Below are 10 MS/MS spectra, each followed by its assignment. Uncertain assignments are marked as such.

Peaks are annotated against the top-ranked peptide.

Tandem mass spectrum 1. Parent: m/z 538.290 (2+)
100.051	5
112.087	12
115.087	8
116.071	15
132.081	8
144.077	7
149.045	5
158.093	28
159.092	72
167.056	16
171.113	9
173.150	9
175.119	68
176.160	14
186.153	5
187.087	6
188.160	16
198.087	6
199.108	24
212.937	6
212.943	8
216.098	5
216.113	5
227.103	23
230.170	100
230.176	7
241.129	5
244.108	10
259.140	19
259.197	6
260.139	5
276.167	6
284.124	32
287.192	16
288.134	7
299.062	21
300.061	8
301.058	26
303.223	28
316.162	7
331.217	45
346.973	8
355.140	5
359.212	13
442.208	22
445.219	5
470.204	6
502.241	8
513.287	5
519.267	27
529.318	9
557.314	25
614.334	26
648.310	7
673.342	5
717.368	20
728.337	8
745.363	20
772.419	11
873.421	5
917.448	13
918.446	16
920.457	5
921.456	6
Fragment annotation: 175.119: y1; 276.167: y2; 519.267: y4; 260.139: y4^2; 648.310: y5; 745.363: y6; 331.217: b1; 557.314: b3; 614.334: b4; 158.093: y1-NH3; 259.140: y2-NH3; 445.219: y3-NH3; 502.241: y4-NH3; 728.337: y6-NH3; 303.223: a1; 529.318: a3; 199.108: int(PE-CO); 216.113: int(GW-CO); 227.103: int(PE); 244.108: int(GW); 284.124: int(PEG); 288.134: int(WT); 470.204: int(PEGW); 112.087: imm R-NH3; 159.092: imm W; 230.170: tag ion
Proposed peptide: [TMT6plex]-TPEGWTR
Confidence in the match: 90%
Modified residues: a TMT 6/10/11-plex tag on the N-terminus
Bond coverage: 6 of 6

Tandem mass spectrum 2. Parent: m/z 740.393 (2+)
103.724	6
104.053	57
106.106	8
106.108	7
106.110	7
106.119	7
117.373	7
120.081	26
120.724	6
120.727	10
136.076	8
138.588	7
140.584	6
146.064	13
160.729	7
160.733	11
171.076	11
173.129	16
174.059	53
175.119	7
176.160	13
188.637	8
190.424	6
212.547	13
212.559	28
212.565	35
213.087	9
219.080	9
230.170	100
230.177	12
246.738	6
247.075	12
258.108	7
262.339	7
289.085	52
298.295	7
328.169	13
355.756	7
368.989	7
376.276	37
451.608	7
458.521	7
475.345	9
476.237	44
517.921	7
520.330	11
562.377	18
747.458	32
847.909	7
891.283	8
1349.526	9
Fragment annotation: 376.276: y1; 475.345: y2; 562.377: y3; 747.458: y5; 174.059: b1; 289.085: b2; 146.064: a1; 104.053: imm M; 230.170: tag ion
Proposed peptide: [Acetyl]-MDMITVGQSVK[TMT6plex]
Confidence in the match: 60%

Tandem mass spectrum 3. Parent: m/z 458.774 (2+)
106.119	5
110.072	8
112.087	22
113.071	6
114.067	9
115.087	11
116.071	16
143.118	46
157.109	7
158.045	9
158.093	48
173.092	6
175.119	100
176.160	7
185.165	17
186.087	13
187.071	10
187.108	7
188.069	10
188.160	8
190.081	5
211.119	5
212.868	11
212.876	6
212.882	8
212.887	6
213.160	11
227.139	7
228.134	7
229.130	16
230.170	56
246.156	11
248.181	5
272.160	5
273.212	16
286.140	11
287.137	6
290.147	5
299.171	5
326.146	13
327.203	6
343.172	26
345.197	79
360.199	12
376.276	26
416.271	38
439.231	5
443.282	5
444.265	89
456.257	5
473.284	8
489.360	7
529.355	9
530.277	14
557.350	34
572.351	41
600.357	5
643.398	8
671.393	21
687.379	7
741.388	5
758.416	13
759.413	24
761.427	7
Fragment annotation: 175.119: y1; 246.156: y2; 416.271: b2; 600.357: b4; 671.393: b5; 157.109: y1-H2O; 158.093: y1-NH3; 229.130: y2-NH3; 643.398: a5; 112.087: imm R-NH3; 230.170: tag ion
Proposed peptide: [TMT6plex]-VSSPAAR
Confidence in the match: 50%

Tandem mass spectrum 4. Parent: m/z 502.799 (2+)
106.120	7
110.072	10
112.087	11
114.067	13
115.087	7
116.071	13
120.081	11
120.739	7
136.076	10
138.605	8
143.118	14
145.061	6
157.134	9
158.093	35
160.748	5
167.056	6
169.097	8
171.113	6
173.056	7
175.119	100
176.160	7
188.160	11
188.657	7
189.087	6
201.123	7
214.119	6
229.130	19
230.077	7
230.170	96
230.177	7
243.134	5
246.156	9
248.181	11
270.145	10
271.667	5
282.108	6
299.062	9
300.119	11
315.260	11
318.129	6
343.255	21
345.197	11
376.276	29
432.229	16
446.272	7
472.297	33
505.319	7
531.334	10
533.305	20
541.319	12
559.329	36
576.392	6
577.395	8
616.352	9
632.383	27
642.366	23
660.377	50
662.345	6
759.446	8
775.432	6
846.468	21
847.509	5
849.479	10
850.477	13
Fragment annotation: 175.119: y1; 246.156: y2; 446.272: y4; 533.305: y5; 662.345: y6; 343.255: b1; 472.297: b2; 559.329: b3; 660.377: b4; 759.446: b5; 158.093: y1-NH3; 229.130: y2-NH3; 541.319: b3-H2O; 642.366: b4-H2O; 315.260: a1; 531.334: a3; 632.383: a4; 143.118: int(VA-CO); 171.113: int(VA); 189.087: int(ST); 201.123: int(TV); 300.119: int(EST-H2O); 318.129: int(EST); 112.087: imm R-NH3; 230.170: tag ion
Proposed peptide: [TMT6plex]-LESTVAR
Confidence in the match: 85%
Modified residues: a TMT 6/10/11-plex tag on the N-terminus
Bond coverage: 6 of 6
From protein: N(6)-adenosine-methyltransferase MT-A70-like protein (Mettl3, Q9VCE6)

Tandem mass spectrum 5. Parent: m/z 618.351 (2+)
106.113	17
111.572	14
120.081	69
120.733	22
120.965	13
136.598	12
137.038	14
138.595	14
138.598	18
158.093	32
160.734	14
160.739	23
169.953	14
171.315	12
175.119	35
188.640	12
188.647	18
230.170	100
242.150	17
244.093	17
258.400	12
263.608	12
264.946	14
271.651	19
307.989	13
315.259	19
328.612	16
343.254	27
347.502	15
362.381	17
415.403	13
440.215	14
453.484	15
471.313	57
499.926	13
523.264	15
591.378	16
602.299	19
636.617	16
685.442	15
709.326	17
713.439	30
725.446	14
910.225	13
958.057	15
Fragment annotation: 175.119: y1; 523.264: y4; 343.254: b1; 471.313: b2; 713.439: b4; 158.093: y1-NH3; 315.259: a1; 685.442: a4; 120.081: imm F; 230.170: tag ion
Proposed peptide: [TMT6plex]-LQLENFSR
Confidence in the match: 45%

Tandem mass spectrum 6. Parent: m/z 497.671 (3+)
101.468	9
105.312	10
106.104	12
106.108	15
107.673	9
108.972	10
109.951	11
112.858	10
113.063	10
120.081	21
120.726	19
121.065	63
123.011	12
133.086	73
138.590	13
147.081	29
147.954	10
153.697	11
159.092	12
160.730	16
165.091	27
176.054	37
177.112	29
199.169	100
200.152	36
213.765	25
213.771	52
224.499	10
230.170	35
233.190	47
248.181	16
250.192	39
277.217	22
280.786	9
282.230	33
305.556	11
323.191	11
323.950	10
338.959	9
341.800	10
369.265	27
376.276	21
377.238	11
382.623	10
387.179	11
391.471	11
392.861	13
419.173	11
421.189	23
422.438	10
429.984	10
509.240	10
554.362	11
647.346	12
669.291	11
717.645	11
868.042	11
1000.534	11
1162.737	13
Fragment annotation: -
Proposed peptide: not identified

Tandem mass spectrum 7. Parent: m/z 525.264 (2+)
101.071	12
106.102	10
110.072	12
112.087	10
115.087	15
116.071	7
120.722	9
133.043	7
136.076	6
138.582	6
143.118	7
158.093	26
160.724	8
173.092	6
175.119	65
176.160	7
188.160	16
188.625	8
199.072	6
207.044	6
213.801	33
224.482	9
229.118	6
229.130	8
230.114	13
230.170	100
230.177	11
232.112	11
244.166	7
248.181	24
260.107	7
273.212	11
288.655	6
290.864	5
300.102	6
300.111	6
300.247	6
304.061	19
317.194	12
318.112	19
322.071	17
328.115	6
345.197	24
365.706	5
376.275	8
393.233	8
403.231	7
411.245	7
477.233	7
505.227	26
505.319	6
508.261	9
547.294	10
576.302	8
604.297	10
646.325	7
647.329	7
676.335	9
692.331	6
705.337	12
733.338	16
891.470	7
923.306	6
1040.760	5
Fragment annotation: 175.119: y1; 317.194: y3; 705.337: y6; 345.197: b1; 505.227: b2; 604.297: b3; 733.338: b4; 158.093: y1-NH3; 229.130: y2-NH3; 477.233: a2; 576.302: a3; 112.087: imm R-NH3; 133.043: imm C(cam); 230.170: tag ion
Proposed peptide: [TMT6plex]-DC[Carbamidomethyl]VEAAR
Confidence in the match: 55%

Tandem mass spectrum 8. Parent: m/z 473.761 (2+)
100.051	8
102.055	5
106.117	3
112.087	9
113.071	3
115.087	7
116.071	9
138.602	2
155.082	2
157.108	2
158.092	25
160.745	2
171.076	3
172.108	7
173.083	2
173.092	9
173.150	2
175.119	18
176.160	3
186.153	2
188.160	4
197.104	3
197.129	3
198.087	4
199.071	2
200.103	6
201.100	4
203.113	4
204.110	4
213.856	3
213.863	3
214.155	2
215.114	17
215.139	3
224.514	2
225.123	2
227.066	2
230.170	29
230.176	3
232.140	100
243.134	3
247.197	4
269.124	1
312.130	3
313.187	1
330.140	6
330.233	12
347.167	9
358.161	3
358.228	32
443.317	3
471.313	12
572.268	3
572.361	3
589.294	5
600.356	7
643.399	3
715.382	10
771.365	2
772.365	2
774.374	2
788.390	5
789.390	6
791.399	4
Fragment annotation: -
Proposed peptide: unassigned

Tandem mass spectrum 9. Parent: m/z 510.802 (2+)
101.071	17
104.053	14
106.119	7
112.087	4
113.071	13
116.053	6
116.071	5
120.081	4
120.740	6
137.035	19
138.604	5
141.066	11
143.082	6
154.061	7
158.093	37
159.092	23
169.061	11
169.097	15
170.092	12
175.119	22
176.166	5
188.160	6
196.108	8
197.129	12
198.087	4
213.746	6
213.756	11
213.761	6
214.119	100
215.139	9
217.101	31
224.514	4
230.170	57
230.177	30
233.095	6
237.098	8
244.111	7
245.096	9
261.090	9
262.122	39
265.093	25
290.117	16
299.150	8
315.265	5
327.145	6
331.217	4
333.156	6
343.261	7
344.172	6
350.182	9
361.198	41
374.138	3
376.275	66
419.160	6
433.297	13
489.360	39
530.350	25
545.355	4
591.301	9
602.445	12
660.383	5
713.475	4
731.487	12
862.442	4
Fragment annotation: 376.275: y1; 489.360: y2; 602.445: y3; 261.090: b2; 419.160: b4; 233.095: a2; 104.053: imm M; 230.170: tag ion
Proposed peptide: [Acetyl]-MSSALIK[TMT6plex]
Confidence in the match: 45%

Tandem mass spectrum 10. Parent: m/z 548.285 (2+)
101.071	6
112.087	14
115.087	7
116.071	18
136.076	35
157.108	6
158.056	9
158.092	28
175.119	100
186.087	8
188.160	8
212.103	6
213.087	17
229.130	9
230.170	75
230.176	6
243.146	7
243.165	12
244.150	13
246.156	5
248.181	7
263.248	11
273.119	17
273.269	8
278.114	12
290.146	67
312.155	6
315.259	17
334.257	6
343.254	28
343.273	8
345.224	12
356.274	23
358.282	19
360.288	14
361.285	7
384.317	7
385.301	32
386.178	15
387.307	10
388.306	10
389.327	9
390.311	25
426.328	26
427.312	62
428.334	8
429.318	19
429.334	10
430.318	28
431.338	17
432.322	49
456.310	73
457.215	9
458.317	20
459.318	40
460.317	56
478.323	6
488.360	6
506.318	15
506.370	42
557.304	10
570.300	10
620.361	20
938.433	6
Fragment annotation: 175.119: y1; 290.146: y2; 343.254: b1; 506.318: b2; 620.361: b3; 157.108: y1-H2O; 158.092: y1-NH3; 273.119: y2-NH3; 315.259: a1; 478.323: a2; 112.087: imm R-NH3; 136.076: imm Y; 230.170: tag ion
Proposed peptide: [TMT6plex]-LYNADDR
Confidence in the match: 40%

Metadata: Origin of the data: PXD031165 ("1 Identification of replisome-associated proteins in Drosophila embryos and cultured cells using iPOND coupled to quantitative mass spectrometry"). Source organism: Drosophila melanogaster. The digestion used trypsin. Method used for fragmentation: HCD.